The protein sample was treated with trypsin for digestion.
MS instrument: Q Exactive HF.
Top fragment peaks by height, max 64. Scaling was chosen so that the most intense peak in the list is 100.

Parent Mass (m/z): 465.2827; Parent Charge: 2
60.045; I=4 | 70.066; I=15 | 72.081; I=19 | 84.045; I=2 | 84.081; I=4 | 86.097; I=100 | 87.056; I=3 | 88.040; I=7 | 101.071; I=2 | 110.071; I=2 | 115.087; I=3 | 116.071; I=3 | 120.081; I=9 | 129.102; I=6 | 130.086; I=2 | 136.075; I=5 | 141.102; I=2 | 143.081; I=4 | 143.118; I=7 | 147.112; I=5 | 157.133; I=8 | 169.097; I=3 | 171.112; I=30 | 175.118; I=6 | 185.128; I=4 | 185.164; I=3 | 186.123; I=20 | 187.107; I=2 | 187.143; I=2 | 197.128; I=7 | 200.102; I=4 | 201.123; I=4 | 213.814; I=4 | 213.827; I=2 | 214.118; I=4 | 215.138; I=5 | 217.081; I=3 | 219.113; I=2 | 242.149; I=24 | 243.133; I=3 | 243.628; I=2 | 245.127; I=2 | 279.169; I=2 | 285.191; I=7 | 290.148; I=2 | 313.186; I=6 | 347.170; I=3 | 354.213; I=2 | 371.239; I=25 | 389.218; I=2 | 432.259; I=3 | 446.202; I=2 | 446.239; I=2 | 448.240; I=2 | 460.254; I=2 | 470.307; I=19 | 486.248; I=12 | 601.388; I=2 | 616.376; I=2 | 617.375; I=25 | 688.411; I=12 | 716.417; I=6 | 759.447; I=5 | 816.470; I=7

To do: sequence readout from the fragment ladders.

Precursor record: m/z 465.2827 | charge 2+ | neutral mass 928.551 Da.

Reading the y ions from the C-terminus, with water plus a proton (19.018) as the start:
y1 175.118: +156.100 = R
y3 371.239: +196.121 = a gap that could be P + V
y4 470.307: +99.068 = V
y5 617.375: +147.068 = F
y6 688.411: +71.036 = A
y7 759.447: +71.036 = A
y8 816.470: +57.023 = G
Last y ion to MH+: 113.09 = L/I

Series: b; read from: N-terminus; start: a proton (1.007):
b2 171.112: +170.105 = a gap that could be A + V, or G + L/I
b3 242.149: +71.037 = A
b4 313.186: +71.037 = A
b5 460.254: +147.068 = F

Partial sequence: LGAAFV[196.121 Da]R. L stands for leucine or isoleucine, which have the same mass.

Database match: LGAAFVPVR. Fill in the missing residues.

- PV: calculated 196.121, observed 196.121
Its calculated mass is 928.549 Da, and the precursor gives 928.551.

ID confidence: 99%
Peaks accounted for: {"imm P": 70.066, "imm V": 72.081, "imm L/I": 86.097, "internal AA-CO": 115.087, "imm F": 120.081, "internal AA": 143.081, "a2": 143.118, "b2": 171.112, "y1": 175.118, "internal VP": 197.128, "internal GAA": 200.102, "internal AF": 219.113, "b3": 242.149, "a4": 285.191, "internal AAF": 290.148, "b4": 313.186, "internal GAAF": 347.170, "y3-NH3": 354.213, "y3": 371.239, "internal AAFV": 389.218, "a5": 432.259, "b5": 460.254, "y4": 470.307, "y5": 617.375, "y6": 688.411, "y7": 759.447, "y8": 816.470}